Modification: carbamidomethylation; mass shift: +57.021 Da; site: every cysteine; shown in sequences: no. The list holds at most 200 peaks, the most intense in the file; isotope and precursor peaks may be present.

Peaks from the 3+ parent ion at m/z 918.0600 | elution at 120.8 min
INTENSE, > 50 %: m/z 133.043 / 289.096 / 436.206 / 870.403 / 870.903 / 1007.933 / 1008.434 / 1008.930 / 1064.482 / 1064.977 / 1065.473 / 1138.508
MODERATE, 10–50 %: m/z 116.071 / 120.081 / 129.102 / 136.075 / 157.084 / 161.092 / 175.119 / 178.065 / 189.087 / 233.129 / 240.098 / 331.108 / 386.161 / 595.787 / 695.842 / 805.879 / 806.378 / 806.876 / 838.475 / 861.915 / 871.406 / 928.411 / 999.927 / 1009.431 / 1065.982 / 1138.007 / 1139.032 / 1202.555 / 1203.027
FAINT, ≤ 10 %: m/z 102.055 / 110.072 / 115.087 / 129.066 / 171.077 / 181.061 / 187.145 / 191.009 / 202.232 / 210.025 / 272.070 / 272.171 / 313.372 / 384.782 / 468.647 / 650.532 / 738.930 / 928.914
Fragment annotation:
y_1 +R: 175.119
y_10 2+: 595.787
y_12 2+ +SL: 695.842
y_14 2+ +GY: 805.879
y_15 2+ +E: 870.403
y_17 2+ +CD: 1007.933
y_18 2+ +I: 1064.482
y_19 2+ +F: 1138.007
b_2 +ST: 189.087
b_2-H2O: 171.077
b_3-H2O: 331.108
a_2: 161.092
imm(E): 102.055
imm(F): 120.081
imm(C(cam)): 133.043
imm(Y): 136.075
y_14 2+ iso1: 806.378
y_14 2+ iso2: 806.876
y_15 2+ iso1: 870.903
y_15 2+ iso2: 871.406
y_17 2+ iso1: 1008.434
y_17 2+ iso2: 1008.930
y_17 2+ iso3: 1009.431
y_18 2+ iso1: 1064.977
y_18 2+ iso2: 1065.473
y_18 2+ iso3: 1065.982
y_19 2+ iso1: 1138.508
What it could be:
* STCQ[Deamidated]FICDEGYSLSGPERLDCTR: 75%
* STCQFICDEGYSLSGPERLDCTR picked at isotope +1: 15%
Protein match: P-selectin (SELP, P16109) | Location: 534-556 | Measured neutral mass: 2751.158 Da

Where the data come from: The sample originates from Homo sapiens. The sample: material: peripheral blood mononuclear cells; treatment: untreated control; extract: cytoplasmic proteins; method: LC-MS/MS, Q Exactive. The proteins underwent trypsin digestion. Precursor fragmentation: HCD.